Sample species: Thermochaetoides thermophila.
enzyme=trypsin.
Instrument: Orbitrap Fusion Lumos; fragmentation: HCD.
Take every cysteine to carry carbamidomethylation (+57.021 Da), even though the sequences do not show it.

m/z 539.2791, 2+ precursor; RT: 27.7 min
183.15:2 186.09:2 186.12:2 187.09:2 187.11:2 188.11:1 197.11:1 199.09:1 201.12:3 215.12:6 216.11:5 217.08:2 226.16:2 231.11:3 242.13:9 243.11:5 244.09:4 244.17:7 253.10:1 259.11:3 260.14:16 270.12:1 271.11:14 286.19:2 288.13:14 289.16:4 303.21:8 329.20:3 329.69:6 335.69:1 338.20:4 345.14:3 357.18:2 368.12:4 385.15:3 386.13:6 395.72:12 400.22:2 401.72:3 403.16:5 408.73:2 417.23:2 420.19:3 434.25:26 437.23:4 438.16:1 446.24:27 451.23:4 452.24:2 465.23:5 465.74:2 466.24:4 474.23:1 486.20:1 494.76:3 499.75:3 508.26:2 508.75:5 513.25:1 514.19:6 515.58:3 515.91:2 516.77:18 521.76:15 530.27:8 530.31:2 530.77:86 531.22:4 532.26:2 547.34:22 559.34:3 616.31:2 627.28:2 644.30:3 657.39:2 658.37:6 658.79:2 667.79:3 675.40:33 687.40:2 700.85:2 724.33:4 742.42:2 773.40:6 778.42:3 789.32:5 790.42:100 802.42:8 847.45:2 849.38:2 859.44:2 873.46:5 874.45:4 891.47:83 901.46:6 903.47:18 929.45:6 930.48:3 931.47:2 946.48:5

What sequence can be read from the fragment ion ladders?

The precursor appears at m/z 539.2791 with charge 2+; its neutral mass is 1076.544 Da.

Beginning at water plus a proton (19.018), read the y ions from the C-terminus:
y2 303.21: +284.19 = a gap consistent with K + R
y3 434.25: +131.04 = M
y4 547.34: +113.09 = L/I
y5 675.40: +128.06 = Q
y6 790.42: +115.02 = D
y7 891.47: +101.05 = T
Subtract the last y ion from the whole peptide (MH+): 186.08 = W

b ions in order from the N-terminus, measured from a proton (1.007):
b2 288.13: +287.12 = a gap consistent with M + R, or T + W
b3 403.16: +115.03 = D
b4 531.22: +128.06 = Q
b5 644.30: +113.08 = L/I
MH+ minus water minus the last b ion: 415.24 = residues left unassigned

Sequence with mass gaps: WTDQLM<284.19>. L = Leu or Ile.

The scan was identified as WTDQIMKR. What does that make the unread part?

284.19 Da is KR, whose residues add up to 284.196.
Total: 1076.544 Da calculated, 1076.544 Da from the precursor.

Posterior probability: 0.99
Peak assignments: 217.08 int TD, 244.09 int DQ, 260.14 a2, 270.12 b2-H2O, 286.19 y2-NH3, 288.13 b2, 303.21 y2, 329.69 y5-NH3²⁺, 338.20 y5²⁺, 345.14 int TDQ, 357.18 int DQI, 385.15 b3-H2O, 395.72 y6²⁺, 403.16 b3, 417.23 y3-NH3, 434.25 y3, 437.23 y7-H2O²⁺, 446.24 y7²⁺, 514.19 b4-NH3, 530.27 parent-H2O²⁺, 530.31 y4-NH3, 530.77 parent-NH3²⁺, 531.22 b4, 547.34 y4, 616.31 a5, 627.28 b5-NH3, 644.30 b5, 658.37 y5-NH3, 675.40 y5, 773.40 y6-NH3, 790.42 y6, 873.46 y7-H2O, 874.45 y7-NH3, 891.47 y7